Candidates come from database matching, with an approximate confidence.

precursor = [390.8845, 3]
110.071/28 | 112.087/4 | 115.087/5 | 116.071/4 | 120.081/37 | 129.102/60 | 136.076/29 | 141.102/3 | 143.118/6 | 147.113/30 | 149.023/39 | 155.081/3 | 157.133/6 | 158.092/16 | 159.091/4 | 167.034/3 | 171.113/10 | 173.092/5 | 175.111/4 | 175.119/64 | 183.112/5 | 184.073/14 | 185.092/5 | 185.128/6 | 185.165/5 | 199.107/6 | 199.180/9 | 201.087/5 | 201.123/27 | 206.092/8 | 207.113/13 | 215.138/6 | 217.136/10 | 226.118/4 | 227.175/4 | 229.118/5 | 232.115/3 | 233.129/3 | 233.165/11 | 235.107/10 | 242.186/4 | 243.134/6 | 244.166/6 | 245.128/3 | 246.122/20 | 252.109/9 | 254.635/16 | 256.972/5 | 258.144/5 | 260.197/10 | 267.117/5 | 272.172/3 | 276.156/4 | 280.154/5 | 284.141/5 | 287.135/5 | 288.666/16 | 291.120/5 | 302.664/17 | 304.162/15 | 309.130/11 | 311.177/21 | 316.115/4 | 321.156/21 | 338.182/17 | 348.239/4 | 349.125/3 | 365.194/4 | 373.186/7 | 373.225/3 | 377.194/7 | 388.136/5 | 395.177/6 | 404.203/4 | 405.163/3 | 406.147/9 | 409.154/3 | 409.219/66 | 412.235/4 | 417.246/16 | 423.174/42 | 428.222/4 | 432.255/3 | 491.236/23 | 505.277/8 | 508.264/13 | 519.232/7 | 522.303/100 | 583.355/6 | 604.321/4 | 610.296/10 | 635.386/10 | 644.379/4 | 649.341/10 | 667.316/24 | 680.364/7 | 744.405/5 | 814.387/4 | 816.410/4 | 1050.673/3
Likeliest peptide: GNHNILIAYR, probability 99%
PTMs: none; Chemical formula: C52H83N17O14; Calculated mass: 1169.6305 Da; Error: +1.0 ppm; Explained intensity: 38%; Bonds covered: 7 of 9; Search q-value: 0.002; Taxon: Homo sapiens; Residues the ladder does not order: G1-H3
Matched peaks:
Imm-H	110.071
Imm-R-NH3	112.087
Imm-Y	136.076
y1-NH3+	158.092
y1+	175.119
b3-H2O+	291.120
b3+	309.130
y2-NH3+	321.156
y2+	338.182
internal-HNI	365.194
a4+	395.177
b4-H2O+	405.163
b4-NH3+	406.147
y3+	409.219
b4+	423.174
y4-NH3+	505.277
b5-NH3+	519.232
y4+	522.303
y5+	635.386
b6+	649.341

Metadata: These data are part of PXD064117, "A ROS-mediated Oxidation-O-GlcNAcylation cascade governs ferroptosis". Sample species: Homo sapiens. Conditions of this sample: material: gel band of OGT protein; extract: SDS-PAGE in-gel trypsin digest. The digest was prepared with trypsin. Instrument = Orbitrap Fusion Lumos; fragmentation = HCD.